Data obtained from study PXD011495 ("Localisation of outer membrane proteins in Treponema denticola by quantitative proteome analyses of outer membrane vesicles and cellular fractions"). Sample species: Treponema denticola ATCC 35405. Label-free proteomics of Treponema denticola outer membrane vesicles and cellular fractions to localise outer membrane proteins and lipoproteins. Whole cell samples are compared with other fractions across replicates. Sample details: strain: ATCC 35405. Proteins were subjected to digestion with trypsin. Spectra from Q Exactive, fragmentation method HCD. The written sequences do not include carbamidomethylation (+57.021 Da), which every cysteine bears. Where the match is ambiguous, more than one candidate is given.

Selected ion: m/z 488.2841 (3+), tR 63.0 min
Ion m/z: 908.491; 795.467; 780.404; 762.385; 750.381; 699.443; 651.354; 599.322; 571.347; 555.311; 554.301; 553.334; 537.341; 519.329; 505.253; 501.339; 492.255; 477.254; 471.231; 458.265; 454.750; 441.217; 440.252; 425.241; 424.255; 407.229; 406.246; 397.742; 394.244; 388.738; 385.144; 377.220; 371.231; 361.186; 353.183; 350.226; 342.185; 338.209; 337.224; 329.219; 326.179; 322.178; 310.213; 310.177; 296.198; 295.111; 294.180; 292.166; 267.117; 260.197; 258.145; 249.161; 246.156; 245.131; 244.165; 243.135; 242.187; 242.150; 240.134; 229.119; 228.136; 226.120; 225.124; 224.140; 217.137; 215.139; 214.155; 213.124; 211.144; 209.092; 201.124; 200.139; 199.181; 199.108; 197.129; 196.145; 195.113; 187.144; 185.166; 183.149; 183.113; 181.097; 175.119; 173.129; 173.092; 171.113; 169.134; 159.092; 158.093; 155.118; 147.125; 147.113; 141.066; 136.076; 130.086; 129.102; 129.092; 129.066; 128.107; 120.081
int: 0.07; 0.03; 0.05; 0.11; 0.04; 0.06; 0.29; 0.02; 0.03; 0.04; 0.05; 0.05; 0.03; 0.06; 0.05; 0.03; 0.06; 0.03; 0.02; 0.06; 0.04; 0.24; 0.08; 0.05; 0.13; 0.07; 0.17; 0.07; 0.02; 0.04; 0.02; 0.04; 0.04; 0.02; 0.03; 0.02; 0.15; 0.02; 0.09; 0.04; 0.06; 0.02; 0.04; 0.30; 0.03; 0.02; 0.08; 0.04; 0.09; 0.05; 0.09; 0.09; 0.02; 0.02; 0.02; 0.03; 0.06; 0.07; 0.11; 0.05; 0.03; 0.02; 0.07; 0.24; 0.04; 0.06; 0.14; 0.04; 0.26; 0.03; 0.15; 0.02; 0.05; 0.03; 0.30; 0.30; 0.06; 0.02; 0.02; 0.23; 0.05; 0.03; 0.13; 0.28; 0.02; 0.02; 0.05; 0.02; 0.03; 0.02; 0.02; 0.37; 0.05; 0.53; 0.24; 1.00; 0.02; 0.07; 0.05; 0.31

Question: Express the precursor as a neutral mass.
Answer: M = (m/z − 1.00728) × 3 = 1461.830 Da.

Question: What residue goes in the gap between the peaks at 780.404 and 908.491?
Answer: The residue mass of lysine (K) is 128.095, which matches the gap of 128.087.

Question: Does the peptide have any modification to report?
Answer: No modifications to list.

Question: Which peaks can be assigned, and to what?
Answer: 147.113 y_1 +K, 310.177 y_2 +Y, 441.217 y_3 +M, 554.301 y_4 +I, 651.354 y_5 +P, 326.179 y_5(2+), 780.404 y_6 +E, 908.491 y_7 +K, 454.750 y_7(2+), 242.150 b_2 +QL, 129.102 y_1-H2O, 130.086 y_1-NH3, 292.166 y_2-H2O, 762.385 y_6-H2O, 224.140 b_2-H2O, 225.124 b_2-NH3, 337.224 b_3-H2O, 338.209 b_3-NH3, 424.255 b_4-H2O, 425.241 b_4-NH3, 537.341 b_5-H2O, 795.467 b_7-NH3, 397.742 b_7-H2O(2+), 214.155 a_2, 329.219 int. SIK, 342.185 int. PIM, 371.231 int. IKE, 458.265 int. SIKE, 471.231 int. EPIM, 505.253 int. PIMY, 136.076 immonium Y

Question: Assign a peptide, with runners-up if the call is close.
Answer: QLISIKEPIMYK
Certainty: 99%

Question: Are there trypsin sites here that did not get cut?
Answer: The missed-cleavage count is 1, with no cut after K6.

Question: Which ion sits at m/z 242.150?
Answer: m/z 242.150 is b_2: the first 2 residues (QL), charge 1+.

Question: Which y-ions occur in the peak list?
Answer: y1, y2, y3, y4, y5, y6 and y7.